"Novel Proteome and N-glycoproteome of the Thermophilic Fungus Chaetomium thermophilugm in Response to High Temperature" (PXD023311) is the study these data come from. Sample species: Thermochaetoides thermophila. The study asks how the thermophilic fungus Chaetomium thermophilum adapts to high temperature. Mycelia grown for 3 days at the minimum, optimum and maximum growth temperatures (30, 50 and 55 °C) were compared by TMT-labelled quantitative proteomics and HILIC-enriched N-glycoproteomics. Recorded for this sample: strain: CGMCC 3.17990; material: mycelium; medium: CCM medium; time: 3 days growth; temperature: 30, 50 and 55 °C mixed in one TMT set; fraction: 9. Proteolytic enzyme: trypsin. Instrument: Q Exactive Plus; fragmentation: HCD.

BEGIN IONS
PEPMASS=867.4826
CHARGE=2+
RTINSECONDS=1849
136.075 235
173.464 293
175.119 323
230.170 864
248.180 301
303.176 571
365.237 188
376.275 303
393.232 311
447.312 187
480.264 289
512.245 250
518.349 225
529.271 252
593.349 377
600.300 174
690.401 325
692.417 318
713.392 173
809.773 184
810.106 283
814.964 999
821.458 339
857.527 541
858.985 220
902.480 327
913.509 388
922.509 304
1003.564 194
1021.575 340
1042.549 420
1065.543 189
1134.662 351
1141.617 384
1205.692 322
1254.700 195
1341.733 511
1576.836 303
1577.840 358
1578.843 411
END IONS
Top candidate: (tmt)-YSLVETVLAPEGAR
Assignment confidence: high
PTMs: a TMT 6/10/11-plex tag on the N-terminus | Elemental formula: C75[13C]4H129N18[15N]O24 | Monoisotopic mass: 1732.9562 Da | Explained intensity: 58% | Taxon: Chaetomium thermophilum
Marked peaks:
m/z 136.075: Imm-Y
m/z 175.119: y1
m/z 230.170: tag ion
m/z 303.176: y3
m/z 365.237: a1
m/z 393.232: b1
m/z 480.264: b2
m/z 512.245: y5-NH3
m/z 529.271: y5
m/z 593.349: b3
m/z 692.417: b4
m/z 713.392: y7
m/z 821.458: b5
m/z 913.509: y9
m/z 922.509: b6
m/z 1003.564: b7-H2O
m/z 1021.575: b7
m/z 1042.549: y10
m/z 1134.662: b8
m/z 1141.617: y11
m/z 1205.692: b9
m/z 1254.700: y12
m/z 1341.733: y13